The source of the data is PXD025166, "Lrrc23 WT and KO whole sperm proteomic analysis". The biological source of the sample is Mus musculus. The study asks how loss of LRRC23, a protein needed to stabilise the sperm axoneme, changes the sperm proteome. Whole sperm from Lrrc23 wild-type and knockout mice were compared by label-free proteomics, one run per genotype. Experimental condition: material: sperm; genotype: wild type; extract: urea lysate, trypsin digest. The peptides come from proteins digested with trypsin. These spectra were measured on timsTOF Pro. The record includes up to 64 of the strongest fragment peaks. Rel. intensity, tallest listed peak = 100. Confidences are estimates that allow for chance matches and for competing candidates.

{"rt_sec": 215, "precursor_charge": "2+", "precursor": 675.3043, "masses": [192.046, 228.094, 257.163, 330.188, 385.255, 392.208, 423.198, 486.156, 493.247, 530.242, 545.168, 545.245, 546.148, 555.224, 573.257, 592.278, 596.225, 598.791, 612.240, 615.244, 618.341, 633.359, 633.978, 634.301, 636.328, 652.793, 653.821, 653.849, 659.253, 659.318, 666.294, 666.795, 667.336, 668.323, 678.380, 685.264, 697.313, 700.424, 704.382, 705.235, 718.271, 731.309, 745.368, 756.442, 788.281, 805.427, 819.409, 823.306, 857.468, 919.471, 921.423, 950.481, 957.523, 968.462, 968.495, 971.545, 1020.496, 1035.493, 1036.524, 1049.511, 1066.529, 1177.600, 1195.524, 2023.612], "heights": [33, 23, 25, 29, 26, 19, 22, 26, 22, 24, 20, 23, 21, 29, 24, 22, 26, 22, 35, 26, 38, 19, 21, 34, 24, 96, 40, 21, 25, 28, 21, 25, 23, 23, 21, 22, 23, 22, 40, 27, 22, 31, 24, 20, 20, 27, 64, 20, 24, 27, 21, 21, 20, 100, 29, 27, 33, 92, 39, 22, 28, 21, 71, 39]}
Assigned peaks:
y4 392.208
y7 633.359
prec-H2O^2 666.294
prec-NH3^2 666.795
y8 704.382
b7 788.281
y9 819.409
y11 1035.493
y12 1195.524
Sequences that fit:
1. [Carbamidomethyl]-PC[Carbamidomethyl]SEDAAAVSASK - 0.65
2. other - 0.35